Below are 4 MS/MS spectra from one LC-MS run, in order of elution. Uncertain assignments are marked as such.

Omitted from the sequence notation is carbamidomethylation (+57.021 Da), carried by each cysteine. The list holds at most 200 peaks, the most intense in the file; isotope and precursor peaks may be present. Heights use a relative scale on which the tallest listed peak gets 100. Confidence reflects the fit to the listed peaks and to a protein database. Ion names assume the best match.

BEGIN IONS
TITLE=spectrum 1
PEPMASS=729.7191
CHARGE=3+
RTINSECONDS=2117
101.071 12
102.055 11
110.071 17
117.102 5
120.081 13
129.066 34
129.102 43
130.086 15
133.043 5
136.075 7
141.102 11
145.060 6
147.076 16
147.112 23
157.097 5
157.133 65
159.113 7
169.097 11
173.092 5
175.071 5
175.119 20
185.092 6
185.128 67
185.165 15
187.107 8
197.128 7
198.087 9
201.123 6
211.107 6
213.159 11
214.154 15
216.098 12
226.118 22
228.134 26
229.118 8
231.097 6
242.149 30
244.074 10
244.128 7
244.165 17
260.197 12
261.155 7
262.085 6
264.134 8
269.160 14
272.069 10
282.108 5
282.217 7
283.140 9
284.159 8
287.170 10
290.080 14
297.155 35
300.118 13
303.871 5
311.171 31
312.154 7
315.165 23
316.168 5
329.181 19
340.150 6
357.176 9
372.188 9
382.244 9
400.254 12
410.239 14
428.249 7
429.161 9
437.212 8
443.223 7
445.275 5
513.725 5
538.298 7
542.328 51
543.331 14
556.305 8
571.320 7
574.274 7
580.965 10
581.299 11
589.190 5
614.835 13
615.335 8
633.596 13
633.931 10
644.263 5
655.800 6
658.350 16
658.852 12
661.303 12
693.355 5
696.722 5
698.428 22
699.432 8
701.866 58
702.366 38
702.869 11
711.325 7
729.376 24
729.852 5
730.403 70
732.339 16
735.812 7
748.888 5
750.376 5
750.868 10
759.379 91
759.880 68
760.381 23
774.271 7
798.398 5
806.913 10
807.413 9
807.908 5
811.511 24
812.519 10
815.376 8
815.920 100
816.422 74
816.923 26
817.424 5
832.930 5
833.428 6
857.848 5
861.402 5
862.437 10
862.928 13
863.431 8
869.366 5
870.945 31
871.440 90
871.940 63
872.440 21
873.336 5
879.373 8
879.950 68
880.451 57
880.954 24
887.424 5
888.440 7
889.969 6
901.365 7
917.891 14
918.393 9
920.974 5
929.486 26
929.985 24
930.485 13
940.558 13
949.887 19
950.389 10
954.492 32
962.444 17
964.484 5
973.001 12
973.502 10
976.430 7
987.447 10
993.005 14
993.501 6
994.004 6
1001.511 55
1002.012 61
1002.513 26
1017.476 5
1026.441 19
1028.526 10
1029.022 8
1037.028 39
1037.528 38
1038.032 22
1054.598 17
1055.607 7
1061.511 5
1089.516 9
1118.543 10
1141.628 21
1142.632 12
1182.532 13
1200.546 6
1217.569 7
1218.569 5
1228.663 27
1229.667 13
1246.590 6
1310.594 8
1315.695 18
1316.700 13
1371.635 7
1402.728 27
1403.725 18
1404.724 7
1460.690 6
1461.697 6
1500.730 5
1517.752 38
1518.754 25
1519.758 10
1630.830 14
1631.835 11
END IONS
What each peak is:
m/z 147.112: y1+
m/z 260.197: y2+
m/z 445.275: y4+
m/z 542.328: y5+
m/z 698.428: y6+
m/z 811.511: y7+
m/z 940.558: y8+
m/z 1054.598: y9+
m/z 1141.628: y10+
m/z 571.320: y10++
m/z 1228.663: y11+
m/z 614.835: y11++
m/z 1315.695: y12+
m/z 658.350: y12++
m/z 1402.728: y13+
m/z 701.866: y13++
m/z 1517.752: y14+
m/z 759.379: y14++
m/z 1630.830: y15+
m/z 815.920: y15++
m/z 879.950: y16++
m/z 929.486: y17++
m/z 973.001: y18++
m/z 1001.511: y19++
m/z 1037.028: y20++
m/z 185.128: b2+
m/z 242.149: b3+
m/z 329.181: b4+
m/z 428.249: b5+
m/z 556.305: b6+
m/z 1246.590: b13+
m/z 129.102: y1-H2O+
m/z 130.086: y1-NH3+
m/z 693.355: y13-NH3++
m/z 1500.730: y14-NH3+
m/z 750.376: y14-H2O++
m/z 750.868: y14-NH3++
m/z 806.913: y15-H2O++
m/z 870.945: y16-H2O++
m/z 920.974: y17-NH3++
m/z 964.484: y18-NH3++
m/z 993.005: y19-NH3++
m/z 1028.526: y20-NH3++
m/z 311.171: b4-H2O+
m/z 410.239: b5-H2O+
m/z 538.298: b6-H2O+
m/z 862.437: b17-H2O++
m/z 862.928: b17-NH3++
m/z 157.133: a2+
m/z 214.154: a3+
m/z 400.254: a5+
m/z 129.066: internal-AG
m/z 145.060: internal-GS
m/z 147.076: internal-SS-CO
m/z 159.113: internal-SV-CO
m/z 169.097: internal-SV-H2O
m/z 175.071: internal-SS
m/z 187.107: internal-SV
m/z 198.087: internal-AGS-H2O
m/z 201.123: internal-LD-CO
m/z 216.098: internal-AGS
m/z 226.118: internal-GSV-H2O
m/z 228.134: internal-VQ
m/z 229.118: internal-LD
m/z 244.128: internal-GSV
m/z 283.140: internal-PGQ
m/z 297.155: internal-SVQ-H2O
m/z 315.165: internal-SVQ
m/z 357.176: internal-QLD
m/z 372.188: internal-GSVQ
m/z 101.071: Imm-Q
m/z 102.055: Imm-E
m/z 316.168: internal-SVQ M+1
m/z 543.331: y5+ M+1
m/z 615.335: y11++ M+1
m/z 658.852: y12++ M+1
m/z 699.432: y6+ M+1
m/z 702.366: y13++ M+1
m/z 702.869: y13++ M+2
m/z 759.880: y14++ M+1
m/z 760.381: y14++ M+2
m/z 807.413: y15-H2O++ M+1
m/z 807.908: y15-H2O++ M+2
m/z 812.519: y7+ M+1
m/z 816.422: y15++ M+1
m/z 816.923: y15++ M+2
m/z 817.424: y15++ M+3
m/z 863.431: b17-NH3++ M+1
m/z 871.440: y16-H2O++ M+1
m/z 871.940: y16-H2O++ M+2
m/z 872.440: y16-H2O++ M+3
m/z 880.451: y16++ M+1
m/z 880.954: y16++ M+2
m/z 929.985: y17++ M+1
m/z 930.485: y17++ M+2
m/z 973.502: y18++ M+1
m/z 993.501: y19-NH3++ M+1
m/z 994.004: y19-NH3++ M+2
m/z 1002.012: y19++ M+1
m/z 1002.513: y19++ M+2
m/z 1029.022: y20-NH3++ M+1
m/z 1037.528: y20++ M+1
m/z 1038.032: y20++ M+2
m/z 1055.607: y9+ M+1
m/z 1142.632: y10+ M+1
m/z 1229.667: y11+ M+1
m/z 1316.700: y12+ M+1
m/z 1403.725: y13+ M+1
m/z 1404.724: y13+ M+2
m/z 1518.754: y14+ M+1
m/z 1519.758: y14+ M+2
m/z 1631.835: y15+ M+1
Proposed sequence: IAGSVQLDSSSSNELRPGQLK selected as M+1
Match confidence: 99%
Explained intensity: 74%; Precursor neutral mass: 2186.135 Da (M+1 peak)

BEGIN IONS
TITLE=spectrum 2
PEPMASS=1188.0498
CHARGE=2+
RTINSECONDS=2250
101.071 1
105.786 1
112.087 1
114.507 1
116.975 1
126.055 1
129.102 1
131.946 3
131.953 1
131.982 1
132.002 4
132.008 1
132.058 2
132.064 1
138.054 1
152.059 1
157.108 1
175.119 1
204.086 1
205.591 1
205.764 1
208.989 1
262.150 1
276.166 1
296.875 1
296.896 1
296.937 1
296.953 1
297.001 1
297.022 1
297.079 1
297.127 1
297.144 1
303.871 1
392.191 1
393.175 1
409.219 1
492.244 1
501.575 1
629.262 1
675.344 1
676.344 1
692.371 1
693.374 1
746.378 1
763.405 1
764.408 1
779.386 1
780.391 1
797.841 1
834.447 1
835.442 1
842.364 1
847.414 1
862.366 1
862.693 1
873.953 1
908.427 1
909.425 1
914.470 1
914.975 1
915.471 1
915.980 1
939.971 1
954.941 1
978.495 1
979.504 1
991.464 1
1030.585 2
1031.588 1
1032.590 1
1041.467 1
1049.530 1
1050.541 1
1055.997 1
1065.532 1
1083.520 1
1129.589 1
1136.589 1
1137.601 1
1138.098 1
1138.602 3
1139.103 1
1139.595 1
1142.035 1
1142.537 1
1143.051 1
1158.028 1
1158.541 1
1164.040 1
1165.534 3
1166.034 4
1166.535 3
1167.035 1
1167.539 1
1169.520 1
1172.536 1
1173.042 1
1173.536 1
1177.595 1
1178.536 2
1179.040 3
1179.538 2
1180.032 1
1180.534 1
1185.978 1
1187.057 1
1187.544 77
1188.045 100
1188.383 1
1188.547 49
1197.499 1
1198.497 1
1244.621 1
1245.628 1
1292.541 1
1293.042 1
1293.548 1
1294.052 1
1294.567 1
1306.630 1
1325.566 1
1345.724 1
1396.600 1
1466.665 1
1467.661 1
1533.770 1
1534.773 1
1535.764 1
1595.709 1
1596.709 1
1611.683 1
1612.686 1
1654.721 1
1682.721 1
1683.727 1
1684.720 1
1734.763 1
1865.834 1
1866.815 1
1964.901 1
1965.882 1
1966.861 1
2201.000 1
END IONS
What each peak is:
m/z 175.119: y1+
m/z 262.150: y2+
m/z 409.219: y3+
m/z 692.371: y6+
m/z 763.405: y7+
m/z 834.447: y8+
m/z 978.495: y10+
m/z 1049.530: y11+
m/z 1177.595: y12+
m/z 1306.630: y13+
m/z 1466.665: y14+
m/z 1595.709: y15+
m/z 991.464: y18++
m/z 393.175: b3+
m/z 492.244: b4+
m/z 779.386: b6+
m/z 908.427: b7+
m/z 1197.499: b9+
m/z 1325.566: b10+
m/z 1396.600: b11+
m/z 1611.683: b14+
m/z 1682.721: b15+
m/z 1866.815: b17+
m/z 157.108: y1-H2O+
m/z 392.191: y3-NH3+
m/z 675.344: y6-NH3+
m/z 746.378: y7-NH3+
m/z 1865.834: y17-NH3+
m/z 1964.901: y18-NH3+
m/z 797.841: b14-NH3++
m/z 1654.721: a15+
m/z 1178.536: precursor-H2O++
m/z 1187.544: precursor++
m/z 101.071: Imm-Q
m/z 112.087: Imm-R-NH3
m/z 676.344: y6-NH3+ M+1
m/z 693.374: y6+ M+1
m/z 764.408: y7+ M+1
m/z 780.391: b6+ M+1
m/z 909.425: b7+ M+1
m/z 979.504: y10+ M+1
m/z 1050.541: y11+ M+1
m/z 1179.040: precursor-H2O++ M+1
m/z 1179.538: precursor-H2O++ M+2
m/z 1180.032: precursor-H2O++ M+3
m/z 1188.045: precursor++ M+1
m/z 1188.547: precursor++ M+2
m/z 1198.497: b9+ M+1
m/z 1467.661: y14+ M+1
m/z 1596.709: y15+ M+1
m/z 1612.686: b14+ M+1
m/z 1683.727: b15+ M+1
m/z 1684.720: b15+ M+2
Proposed sequence: TYQVMRECEQAGSAAPSVFSR selected as M+1
Match confidence: 99%
Explained intensity: 84%; Precursor neutral mass: 2374.085 Da (M+1 peak)

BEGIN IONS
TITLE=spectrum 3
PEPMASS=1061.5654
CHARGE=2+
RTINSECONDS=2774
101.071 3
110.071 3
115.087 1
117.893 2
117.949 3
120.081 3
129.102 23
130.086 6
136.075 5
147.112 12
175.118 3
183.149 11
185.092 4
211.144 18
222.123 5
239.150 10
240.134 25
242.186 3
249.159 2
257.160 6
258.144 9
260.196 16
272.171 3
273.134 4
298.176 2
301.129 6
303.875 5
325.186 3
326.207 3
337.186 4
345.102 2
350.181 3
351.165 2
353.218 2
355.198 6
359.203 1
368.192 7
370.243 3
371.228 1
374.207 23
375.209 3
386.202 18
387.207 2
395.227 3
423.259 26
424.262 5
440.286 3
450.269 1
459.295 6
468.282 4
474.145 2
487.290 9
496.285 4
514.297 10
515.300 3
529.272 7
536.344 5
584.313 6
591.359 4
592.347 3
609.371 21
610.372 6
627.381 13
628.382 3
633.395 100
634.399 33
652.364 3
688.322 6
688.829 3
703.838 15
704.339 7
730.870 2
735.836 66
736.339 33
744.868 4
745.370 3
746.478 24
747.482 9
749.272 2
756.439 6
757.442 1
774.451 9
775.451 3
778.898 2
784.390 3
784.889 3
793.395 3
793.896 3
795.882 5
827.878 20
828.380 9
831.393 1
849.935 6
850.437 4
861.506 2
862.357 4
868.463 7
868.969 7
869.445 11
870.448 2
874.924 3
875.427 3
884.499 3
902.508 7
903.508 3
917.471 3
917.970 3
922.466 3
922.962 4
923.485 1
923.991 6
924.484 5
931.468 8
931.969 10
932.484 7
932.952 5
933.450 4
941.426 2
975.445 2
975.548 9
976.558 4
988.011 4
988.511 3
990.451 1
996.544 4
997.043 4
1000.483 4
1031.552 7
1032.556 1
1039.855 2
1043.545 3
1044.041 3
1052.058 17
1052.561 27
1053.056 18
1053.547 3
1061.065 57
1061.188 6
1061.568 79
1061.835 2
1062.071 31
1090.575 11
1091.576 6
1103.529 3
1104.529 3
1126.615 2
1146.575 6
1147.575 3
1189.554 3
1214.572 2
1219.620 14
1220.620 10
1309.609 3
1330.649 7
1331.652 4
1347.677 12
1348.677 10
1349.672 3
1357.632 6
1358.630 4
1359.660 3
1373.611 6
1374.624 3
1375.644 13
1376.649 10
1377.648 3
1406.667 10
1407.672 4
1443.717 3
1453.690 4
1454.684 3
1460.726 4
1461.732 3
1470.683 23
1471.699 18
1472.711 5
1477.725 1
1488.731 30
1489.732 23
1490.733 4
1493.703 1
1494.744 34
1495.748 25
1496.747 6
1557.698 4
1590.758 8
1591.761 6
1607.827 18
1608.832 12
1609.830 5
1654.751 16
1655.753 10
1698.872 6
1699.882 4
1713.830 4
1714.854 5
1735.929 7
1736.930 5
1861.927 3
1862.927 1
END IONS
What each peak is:
m/z 147.112: y1+
m/z 260.196: y2+
m/z 423.259: y3+
m/z 536.344: y4+
m/z 633.395: y5+
m/z 746.478: y6+
m/z 861.506: y7+
m/z 975.548: y8+
m/z 1090.575: y9+
m/z 1219.620: y10+
m/z 1347.677: y11+
m/z 1494.744: y12+
m/z 1607.827: y13+
m/z 1735.929: y14+
m/z 868.463: y14++
m/z 996.544: y16++
m/z 258.144: b2+
m/z 386.202: b3+
m/z 514.297: b4+
m/z 627.381: b5+
m/z 774.451: b6+
m/z 902.508: b7+
m/z 1031.552: b8+
m/z 1146.575: b9+
m/z 1375.644: b11+
m/z 688.322: b11++
m/z 1488.731: b12+
m/z 744.868: b12++
m/z 793.395: b13++
m/z 1698.872: b14+
m/z 849.935: b14++
m/z 1861.927: b15+
m/z 931.468: b15++
m/z 988.011: b16++
m/z 129.102: y1-H2O+
m/z 130.086: y1-NH3+
m/z 242.186: y2-H2O+
m/z 1330.649: y11-NH3+
m/z 1477.725: y12-NH3+
m/z 923.485: y15-H2O++
m/z 240.134: b2-H2O+
m/z 368.192: b3-H2O+
m/z 496.285: b4-H2O+
m/z 609.371: b5-H2O+
m/z 756.439: b6-H2O+
m/z 884.499: b7-H2O+
m/z 1357.632: b11-H2O+
m/z 784.390: b13-H2O++
m/z 784.889: b13-NH3++
m/z 922.466: b15-H2O++
m/z 1460.726: a12+
m/z 1052.058: precursor-H2O++
m/z 1061.065: precursor++
m/z 183.149: internal-IP-CO
m/z 211.144: internal-IP
m/z 257.160: internal-KQ
m/z 345.102: internal-DND
m/z 370.243: internal-QKL
m/z 374.207: internal-PLY
m/z 474.145: internal-EDND
m/z 487.290: internal-IPLY
m/z 101.071: Imm-Q
m/z 120.081: Imm-F
m/z 136.075: Imm-Y
m/z 375.209: internal-PLY M+1
m/z 387.207: b3+ M+1
m/z 424.262: y3+ M+1
m/z 515.300: b4+ M+1
m/z 610.372: b5-H2O+ M+1
m/z 628.382: b5+ M+1
m/z 634.399: y5+ M+1
m/z 688.829: b11++ M+1
m/z 745.370: b12++ M+1
m/z 747.482: y6+ M+1
m/z 757.442: b6-H2O+ M+1
m/z 775.451: b6+ M+1
m/z 793.896: b13++ M+1
m/z 850.437: b14++ M+1
m/z 868.969: y14++ M+1
m/z 903.508: b7+ M+1
m/z 922.962: b15-H2O++ M+1
m/z 923.991: y15-H2O++ M+1
m/z 924.484: y15-H2O++ M+2
m/z 931.969: b15++ M+1
m/z 976.558: y8+ M+1
m/z 988.511: b16++ M+1
m/z 997.043: y16++ M+1
m/z 1032.556: b8+ M+1
m/z 1052.561: precursor-H2O++ M+1
m/z 1053.056: precursor-H2O++ M+2
m/z 1061.568: precursor++ M+1
m/z 1062.071: precursor++ M+2
m/z 1091.576: y9+ M+1
m/z 1147.575: b9+ M+1
m/z 1220.620: y10+ M+1
m/z 1331.652: y11-NH3+ M+1
m/z 1348.677: y11+ M+1
m/z 1349.672: y11+ M+2
m/z 1358.630: b11-H2O+ M+1
m/z 1376.649: b11+ M+1
m/z 1377.648: b11+ M+2
m/z 1461.732: a12+ M+1
m/z 1489.732: b12+ M+1
m/z 1490.733: b12+ M+2
m/z 1495.748: y12+ M+1
m/z 1496.747: y12+ M+2
m/z 1608.832: y13+ M+1
m/z 1609.830: y13+ M+2
m/z 1699.882: b14+ M+1
m/z 1736.930: y14+ M+1
m/z 1862.927: b15+ M+1
Proposed sequence: EKQKLFQEDNDIPLYLK selected as M+1
Match confidence: 99%
Explained intensity: 70%; Precursor neutral mass: 2121.116 Da (M+1 peak)

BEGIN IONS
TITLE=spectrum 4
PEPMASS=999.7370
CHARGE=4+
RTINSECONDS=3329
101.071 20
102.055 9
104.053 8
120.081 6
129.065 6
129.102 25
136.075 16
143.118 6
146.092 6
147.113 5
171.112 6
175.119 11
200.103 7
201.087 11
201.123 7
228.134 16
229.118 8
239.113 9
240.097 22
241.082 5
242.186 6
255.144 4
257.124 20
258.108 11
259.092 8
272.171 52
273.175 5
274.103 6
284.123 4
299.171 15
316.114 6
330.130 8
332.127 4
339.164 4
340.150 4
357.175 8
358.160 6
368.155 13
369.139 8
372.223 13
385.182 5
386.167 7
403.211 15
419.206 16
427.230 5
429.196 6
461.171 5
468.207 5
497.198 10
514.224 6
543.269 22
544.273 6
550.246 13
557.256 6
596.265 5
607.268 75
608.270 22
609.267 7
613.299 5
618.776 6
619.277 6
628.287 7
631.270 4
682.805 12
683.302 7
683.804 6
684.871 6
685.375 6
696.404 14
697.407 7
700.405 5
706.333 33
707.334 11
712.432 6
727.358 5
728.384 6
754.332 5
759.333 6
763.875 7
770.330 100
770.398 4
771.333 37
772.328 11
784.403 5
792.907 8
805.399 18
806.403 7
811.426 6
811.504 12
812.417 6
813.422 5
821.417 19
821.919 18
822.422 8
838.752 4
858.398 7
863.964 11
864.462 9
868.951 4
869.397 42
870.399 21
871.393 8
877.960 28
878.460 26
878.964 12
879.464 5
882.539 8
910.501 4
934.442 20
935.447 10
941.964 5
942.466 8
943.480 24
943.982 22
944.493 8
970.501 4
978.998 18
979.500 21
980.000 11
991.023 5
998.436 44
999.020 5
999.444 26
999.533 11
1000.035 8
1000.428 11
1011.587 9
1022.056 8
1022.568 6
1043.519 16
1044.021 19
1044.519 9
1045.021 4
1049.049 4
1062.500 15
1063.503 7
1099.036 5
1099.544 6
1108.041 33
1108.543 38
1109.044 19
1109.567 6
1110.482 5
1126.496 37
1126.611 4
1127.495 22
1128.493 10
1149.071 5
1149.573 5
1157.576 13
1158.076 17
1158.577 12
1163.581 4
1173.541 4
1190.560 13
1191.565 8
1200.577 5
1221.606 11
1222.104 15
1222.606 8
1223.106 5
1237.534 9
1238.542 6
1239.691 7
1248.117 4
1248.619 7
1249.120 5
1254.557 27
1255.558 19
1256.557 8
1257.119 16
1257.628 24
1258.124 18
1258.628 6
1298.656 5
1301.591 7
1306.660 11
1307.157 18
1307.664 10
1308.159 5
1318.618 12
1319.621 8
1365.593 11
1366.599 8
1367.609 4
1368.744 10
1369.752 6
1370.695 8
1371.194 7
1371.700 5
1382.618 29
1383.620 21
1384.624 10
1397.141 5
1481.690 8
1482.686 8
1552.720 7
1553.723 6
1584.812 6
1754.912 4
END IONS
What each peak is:
m/z 175.119: y1+
m/z 272.171: y2+
m/z 419.206: y3+
m/z 550.246: y4+
m/z 607.268: y5+
m/z 770.330: y6+
m/z 869.397: y7+
m/z 1126.496: y9+
m/z 1254.557: y10+
m/z 1382.618: y11+
m/z 1481.690: y12+
m/z 1552.720: y13+
m/z 242.186: b2+
m/z 712.432: b6+
m/z 811.504: b7+
m/z 882.539: b8+
m/z 1011.587: b9+
m/z 1126.611: b10+
m/z 1239.691: b11+
m/z 1368.744: b12+
m/z 684.871: b12++
m/z 728.384: b13++
m/z 1584.812: b14+
m/z 792.907: b14++
m/z 821.417: b15++
m/z 1754.912: b16+
m/z 877.960: b16++
m/z 943.480: b17++
m/z 978.998: b18++
m/z 1043.519: b19++
m/z 1108.041: b20++
m/z 1157.576: b21++
m/z 1221.606: b22++
m/z 1257.119: b23++
m/z 1306.660: b24++
m/z 1370.695: b25++
m/z 255.144: y2-NH3+
m/z 543.269: y5-CH4SO+
m/z 706.333: y6-CH4SO+
m/z 805.399: y7-CH4SO+
m/z 934.442: y8-CH4SO+
m/z 1062.500: y9-CH4SO+
m/z 1190.560: y10-CH4SO+
m/z 1237.534: y10-NH3+
m/z 618.776: y10-H2O++
m/z 1318.618: y11-CH4SO+
m/z 1365.593: y11-NH3+
m/z 682.805: y11-H2O++
m/z 812.417: b15-H2O++
m/z 868.951: b16-H2O++
m/z 1099.036: b20-H2O++
m/z 1149.071: b21-NH3++
m/z 1248.117: b23-H2O++
m/z 1248.619: b23-NH3++
m/z 143.118: internal-VA-CO
m/z 171.112: internal-VA
m/z 200.103: internal-QA
m/z 201.087: internal-AE
m/z 201.123: internal-DI-CO
m/z 228.134: internal-IN
m/z 229.118: internal-DI
m/z 240.097: internal-QE-H2O
m/z 241.082: internal-EE-H2O
m/z 257.124: internal-QQ
m/z 258.108: internal-QE
m/z 259.092: internal-EE
m/z 274.103: internal-SEG
m/z 299.171: internal-VQA
m/z 316.114: internal-AED
m/z 330.130: internal-AEE
m/z 332.127: internal-MAE
m/z 339.164: internal-EVQ-H2O
m/z 340.150: internal-EDL-H2O
m/z 357.175: internal-EVQ
m/z 358.160: internal-EDL
m/z 368.155: internal-QQE-H2O
m/z 385.182: internal-QQQ
m/z 386.167: internal-QQE
m/z 427.230: internal-QAVQ
m/z 429.196: internal-AEDL
m/z 461.171: internal-MAEE
m/z 514.224: internal-QQQE
m/z 101.071: Imm-Q
m/z 102.055: Imm-E
m/z 104.053: Imm-M
m/z 136.075: Imm-Y
m/z 273.175: y2+ M+1
m/z 544.273: y5-CH4SO+ M+1
m/z 608.270: y5+ M+1
m/z 619.277: y10-H2O++ M+1
m/z 683.302: y11-H2O++ M+1
m/z 683.804: y11-H2O++ M+2
m/z 685.375: b12++ M+1
m/z 707.334: y6-CH4SO+ M+1
m/z 771.333: y6+ M+1
m/z 806.403: y7-CH4SO+ M+1
m/z 821.919: b15++ M+1
m/z 822.422: b15++ M+2
m/z 870.399: y7+ M+1
m/z 878.460: b16++ M+1
m/z 878.964: b16++ M+2
m/z 879.464: b16++ M+3
m/z 935.447: y8-CH4SO+ M+1
m/z 943.982: b17++ M+1
m/z 979.500: b18++ M+1
m/z 980.000: b18++ M+2
m/z 1044.021: b19++ M+1
m/z 1044.519: b19++ M+2
m/z 1045.021: b19++ M+3
m/z 1063.503: y9-CH4SO+ M+1
m/z 1099.544: b20-H2O++ M+1
m/z 1108.543: b20++ M+1
m/z 1109.044: b20++ M+2
m/z 1127.495: y9+ M+1
m/z 1128.493: y9+ M+2
m/z 1149.573: b21-NH3++ M+1
m/z 1158.076: b21++ M+1
m/z 1158.577: b21++ M+2
m/z 1191.565: y10-CH4SO+ M+1
m/z 1222.104: b22++ M+1
m/z 1222.606: b22++ M+2
m/z 1223.106: b22++ M+3
m/z 1238.542: y10-NH3+ M+1
m/z 1249.120: b23-NH3++ M+1
m/z 1255.558: y10+ M+1
m/z 1256.557: y10+ M+2
m/z 1257.628: b23++ M+1
m/z 1258.124: b23++ M+2
m/z 1258.628: b23++ M+3
m/z 1307.157: b24++ M+1
m/z 1307.664: b24++ M+2
m/z 1308.159: b24++ M+3
m/z 1319.621: y11-CH4SO+ M+1
m/z 1366.599: y11-NH3+ M+1
m/z 1367.609: y11-NH3+ M+2
m/z 1369.752: b12+ M+1
m/z 1371.194: b25++ M+1
m/z 1371.700: b25++ M+2
m/z 1383.620: y11+ M+1
m/z 1384.624: y11+ M+2
m/z 1482.686: y12+ M+1
m/z 1553.723: y13+ M+1
Proposed sequence: LKDINKVAEDLESEGLMAEEVQAVQQQEVYGMM(+15.99)PR selected as M+2
Match confidence: 50%
Could also be: LKDINKVAEDLESEGLMAEEVQAVQQQEVYGM(+15.99)MPR selected as M+2 - 45%
Same sequence; the site is what is uncertain.
Precursor neutral mass: 3994.919 Da (M+2 peak)

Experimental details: Sample organism: Homo sapiens. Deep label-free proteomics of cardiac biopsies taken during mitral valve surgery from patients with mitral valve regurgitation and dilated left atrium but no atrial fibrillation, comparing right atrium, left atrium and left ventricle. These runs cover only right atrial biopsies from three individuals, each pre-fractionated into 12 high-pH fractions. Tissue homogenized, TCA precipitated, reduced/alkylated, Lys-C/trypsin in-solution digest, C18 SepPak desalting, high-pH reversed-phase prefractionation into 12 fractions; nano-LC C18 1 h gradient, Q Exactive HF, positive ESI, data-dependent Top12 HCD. Experimental condition: material: right atrium biopsy; clinical group: mitral valve regurgitation; fraction: 3. The peptides come from proteins digested with trypsin. How were the ions fragmented? By HCD.